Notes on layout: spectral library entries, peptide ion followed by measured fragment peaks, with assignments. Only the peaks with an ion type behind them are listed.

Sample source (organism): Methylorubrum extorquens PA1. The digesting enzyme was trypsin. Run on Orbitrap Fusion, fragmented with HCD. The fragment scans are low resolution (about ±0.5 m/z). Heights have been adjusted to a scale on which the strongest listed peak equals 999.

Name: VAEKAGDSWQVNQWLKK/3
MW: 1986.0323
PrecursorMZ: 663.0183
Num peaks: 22
129.19 664 y1-H2O
143.12 533 a2
147.17 197 y1
159.22 594 W immonium
171.00 426 b2
275.04 310 y2
472.85 201 b9 2+
630.12 572 y16 3+
657.33 433 p-H2O 3+
659.08 224 y10 2+
758.43 367 b8
780.65 999 y13 2+
791.48 220 b14-H2O 2+
816.50 441 y6
844.76 317 y14 2+
898.63 191 y7-NH3
908.98 382 y15 2+
915.57 562 y7
916.47 201 y7 13C
920.91 175 b16 2+
944.53 396 y16 2+ or b9
1413.73 188 b13
Posterior probability: 0.99

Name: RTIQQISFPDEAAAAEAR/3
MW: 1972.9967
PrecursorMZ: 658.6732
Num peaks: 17
120.25 759 F immonium
129.29 512 a1
246.10 999 y2
446.16 578 y4
499.45 706 b4
501.13 371 y10 2+
517.23 725 y5
588.35 580 y6
627.50 393 b5
788.60 388 y8
809.59 381 b7-H2O
903.51 445 y9
904.43 319 y9 13C
946.66 317 a8
974.66 346 b8
1000.60 732 y10
1001.64 469 y10 13C
Posterior probability: 0.99

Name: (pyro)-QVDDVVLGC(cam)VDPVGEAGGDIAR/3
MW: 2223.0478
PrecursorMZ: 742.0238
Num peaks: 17
359.29 179 y3
441.18 999 b4
442.19 368 b4 13C
521.25 123 y11 2+
540.25 875 b5
541.13 230 b5 13C
588.30 352 y6
589.40 124 y6 13C
639.37 458 b6
640.38 146 b6 13C
659.54 235 y7
788.47 156 y8
845.51 911 y9
846.66 243 y9 13C
1041.60 286 y11
1156.76 245 y12
1157.71 199 y12 13C
Posterior probability: 0.99